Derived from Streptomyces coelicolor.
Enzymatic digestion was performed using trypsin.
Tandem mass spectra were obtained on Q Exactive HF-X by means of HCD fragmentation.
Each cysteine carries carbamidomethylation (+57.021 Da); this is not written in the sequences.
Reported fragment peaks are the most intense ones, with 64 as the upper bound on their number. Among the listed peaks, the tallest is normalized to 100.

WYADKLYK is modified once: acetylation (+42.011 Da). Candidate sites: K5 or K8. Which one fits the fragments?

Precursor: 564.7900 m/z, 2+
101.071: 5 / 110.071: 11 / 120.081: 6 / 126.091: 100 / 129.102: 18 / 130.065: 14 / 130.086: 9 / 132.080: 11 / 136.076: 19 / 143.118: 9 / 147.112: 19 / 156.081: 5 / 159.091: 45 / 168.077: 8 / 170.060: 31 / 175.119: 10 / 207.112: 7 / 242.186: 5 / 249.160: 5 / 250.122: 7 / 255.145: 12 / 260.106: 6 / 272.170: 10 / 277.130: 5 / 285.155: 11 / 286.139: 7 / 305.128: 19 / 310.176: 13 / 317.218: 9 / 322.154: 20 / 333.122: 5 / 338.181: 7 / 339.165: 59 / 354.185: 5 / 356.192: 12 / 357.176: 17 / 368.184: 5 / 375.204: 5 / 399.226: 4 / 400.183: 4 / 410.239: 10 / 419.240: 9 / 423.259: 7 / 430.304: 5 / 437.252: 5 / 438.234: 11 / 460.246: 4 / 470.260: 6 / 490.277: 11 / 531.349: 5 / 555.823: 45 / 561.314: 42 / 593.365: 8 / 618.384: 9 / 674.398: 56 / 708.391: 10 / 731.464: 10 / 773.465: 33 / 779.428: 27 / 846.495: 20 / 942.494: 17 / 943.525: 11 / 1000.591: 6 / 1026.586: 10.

Judged by y1 at 147.112, y2 at 310.176 and y3 at 423.259, the fit is to K5 and not to K8. Localized to K5: WYADK[+42.0106]LYK.

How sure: almost certain
Interpreted peaks: {"126.091": "imm. K(ac)-NH3", "129.102": "y1-H2O", "130.086": "y1-NH3", "136.076": "imm. Y", "143.118": "imm. K(ac)", "147.112": "y1", "159.091": "imm. W", "310.176": "y2", "322.154": "a2", "357.176": "int ADK[+42.0106]", "399.226": "int DK[+42.0106]L", "423.259": "y3", "470.260": "int ADK[+42.0106]L", "593.365": "y4", "708.391": "y5", "779.428": "y6", "942.494": "y7"}